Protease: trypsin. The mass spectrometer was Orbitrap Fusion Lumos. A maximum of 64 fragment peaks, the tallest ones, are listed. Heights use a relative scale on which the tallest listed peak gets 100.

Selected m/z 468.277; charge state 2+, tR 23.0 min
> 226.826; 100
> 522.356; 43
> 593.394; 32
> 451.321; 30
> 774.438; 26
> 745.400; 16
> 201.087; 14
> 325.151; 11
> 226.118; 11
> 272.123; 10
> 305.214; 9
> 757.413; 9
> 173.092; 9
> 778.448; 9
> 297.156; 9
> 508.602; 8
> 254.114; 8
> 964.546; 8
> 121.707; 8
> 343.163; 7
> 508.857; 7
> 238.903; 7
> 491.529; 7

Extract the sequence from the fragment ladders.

Precursor at m/z 468.277 and 2+, hence neutral mass 934.539 Da.

y fragments, read from the C-terminus, starting with one water and one proton (19.018):
y1 451.321: +432.303 = K(+304.21)
y2 522.356: +71.035 = A
y3 593.394: +71.038 = A
How far from the last y ion to MH+? 342.15 = a stretch that the mass alone does not identify

In the b series, reading runs from the N-terminus and begins at a proton (1.007):
b2 201.087: +200.080 = perhaps A + E, or C + P (order unknown)
b3 272.123: +71.036 = A
b4 343.163: +71.040 = A
Delta mass, final b ion to full peptide (MH+ minus water): 574.37 = a stretch that the mass alone does not identify

Partial sequence: <gap 200.080>AAAAK[TMTpro].

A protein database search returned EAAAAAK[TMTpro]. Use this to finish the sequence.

EA accounts for the 200.080 gap (calc. 200.080).
Peptide mass: 934.541 Da (calculated).

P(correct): 99%
Peak identities: {"522.36": "y2", "593.39": "y3", "451.32": "y1", "201.09": "b2", "325.15": "b4-18", "272.12": "b3", "305.21": "tag ion", "173.09": "a2", "254.11": "b3-18", "343.16": "b4"}